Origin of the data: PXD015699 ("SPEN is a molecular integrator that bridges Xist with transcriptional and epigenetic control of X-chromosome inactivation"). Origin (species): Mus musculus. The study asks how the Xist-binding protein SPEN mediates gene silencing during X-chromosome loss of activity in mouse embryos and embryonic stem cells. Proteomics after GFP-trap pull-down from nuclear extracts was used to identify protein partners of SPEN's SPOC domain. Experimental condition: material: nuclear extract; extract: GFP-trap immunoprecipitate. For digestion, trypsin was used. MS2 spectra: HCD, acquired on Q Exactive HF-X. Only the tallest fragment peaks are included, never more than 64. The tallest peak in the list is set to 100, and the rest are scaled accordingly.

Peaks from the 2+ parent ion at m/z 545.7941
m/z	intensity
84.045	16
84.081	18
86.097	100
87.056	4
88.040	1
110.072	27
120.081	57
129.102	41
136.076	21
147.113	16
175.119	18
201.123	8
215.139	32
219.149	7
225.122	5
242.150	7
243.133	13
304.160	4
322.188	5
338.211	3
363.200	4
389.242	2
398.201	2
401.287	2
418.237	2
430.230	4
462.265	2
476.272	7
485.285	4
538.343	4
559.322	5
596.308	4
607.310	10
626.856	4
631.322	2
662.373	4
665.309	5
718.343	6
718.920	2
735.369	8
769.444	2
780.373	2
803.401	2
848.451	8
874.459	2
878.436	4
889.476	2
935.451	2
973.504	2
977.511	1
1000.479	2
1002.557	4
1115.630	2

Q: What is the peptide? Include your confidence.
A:
1. ELLQMSLEK (confidence 99%)

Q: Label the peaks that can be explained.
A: E-H2O immonium at 84.05, K-NH3 immonium at 84.08, L/I immonium at 86.10, y_1-H2O at 129.10, y_1 at 147.11, int SL at 201.12, a_2 at 215.14, b_2-H2O at 225.12, int LQ at 242.15, b_2 at 243.13, y_5++ at 304.16, b_3-H2O at 338.21, y_3 at 389.24, y_4 at 476.27, y_5 at 607.31, y_6-NH3 at 718.34, y_6 at 735.37, y_7 at 848.45